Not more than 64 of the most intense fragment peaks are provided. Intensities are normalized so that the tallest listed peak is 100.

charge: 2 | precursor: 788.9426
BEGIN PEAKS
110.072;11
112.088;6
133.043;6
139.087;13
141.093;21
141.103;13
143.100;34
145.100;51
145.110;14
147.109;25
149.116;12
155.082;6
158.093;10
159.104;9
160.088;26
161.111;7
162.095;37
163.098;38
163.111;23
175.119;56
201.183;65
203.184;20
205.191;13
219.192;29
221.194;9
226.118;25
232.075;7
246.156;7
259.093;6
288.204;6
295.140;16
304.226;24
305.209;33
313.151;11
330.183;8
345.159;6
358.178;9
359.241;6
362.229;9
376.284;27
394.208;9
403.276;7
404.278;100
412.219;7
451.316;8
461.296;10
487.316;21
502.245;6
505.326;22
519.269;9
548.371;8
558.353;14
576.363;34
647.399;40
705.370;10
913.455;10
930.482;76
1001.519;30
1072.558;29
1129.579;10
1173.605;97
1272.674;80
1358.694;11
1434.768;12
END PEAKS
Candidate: (+304.21)-VTAAPQSVC(+57.02)ALR
Confidence: secure, 99%
Lower-ranked matches: n/a
Modifications: an iTRAQ 8-plex tag on the N-terminus and carbamidomethylation on C9
Molecular formula: C60[13C]7H117N20[15N]O20S
Monoisotopic mass: 1575.8710 Da
Share of listed intensity explained: 55%
Cleavages seen: 9 of 11
From protein: Alpha-2-macroglobulin (A2M, P01023)
Protein positions: 587-598
Protein's organism: Homo sapiens
Precursor neutral mass: 1575.871 Da
Peak annotations:
BEGIN PEAKS
110.072;11 "none"
112.088;6 "imm. R-17"
133.043;6 "imm. C(cam)"
139.087;13 "none"
141.093;21 "none"
141.103;13 "none"
143.100;34 "none"
145.100;51 "none"
145.110;14 "none"
147.109;25 "none"
149.116;12 "none"
155.082;6 "none"
158.093;10 "y_1-17"
159.104;9 "none"
160.088;26 "none"
161.111;7 "none"
162.095;37 "none"
163.098;38 "none"
163.111;23 "none"
175.119;56 "y_1"
201.183;65 "none"
203.184;20 "none"
205.191;13 "none"
219.192;29 "none"
221.194;9 "none"
226.118;25 "PQ internal"
232.075;7 "C(+57.02)A internal"
246.156;7 "none"
259.093;6 "none"
288.204;6 "y_2"
295.140;16 "PQS-18 internal"
304.226;24 "none"
305.209;33 "none"
313.151;11 "PQS internal"
330.183;8 "none"
345.159;6 "C(+57.02)AL internal"
358.178;9 "none"
359.241;6 "y_3"
362.229;9 "none"
376.284;27 "a_1"
394.208;9 "none"
403.276;7 "none"
404.278;100 "b_1"
412.219;7 "PQSV internal"
451.316;8 "none"
461.296;10 "none"
487.316;21 "b_2-18"
502.245;6 "y_4-17"
505.326;22 "b_2"
519.269;9 "y_4"
548.371;8 "a_3"
558.353;14 "b_3-18"
576.363;34 "b_3"
647.399;40 "b_4"
705.370;10 "y_6"
913.455;10 "y_8-17"
930.482;76 "y_8"
1001.519;30 "y_9"
1072.558;29 "y_10"
1129.579;10 "none"
1173.605;97 "y_11"
1272.674;80 "b_10-17"
1358.694;11 "none"
1434.768;12 "none"
END PEAKS

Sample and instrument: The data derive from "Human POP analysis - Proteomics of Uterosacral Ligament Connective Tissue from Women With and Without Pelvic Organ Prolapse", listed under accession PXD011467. Sample species: Homo sapiens. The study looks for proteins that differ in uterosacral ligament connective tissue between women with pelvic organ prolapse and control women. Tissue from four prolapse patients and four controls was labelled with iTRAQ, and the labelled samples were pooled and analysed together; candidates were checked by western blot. Conditions of this sample: material: uterosacral ligament connective tissue. The digestion used trypsin. Analysis was carried out on Q Exactive.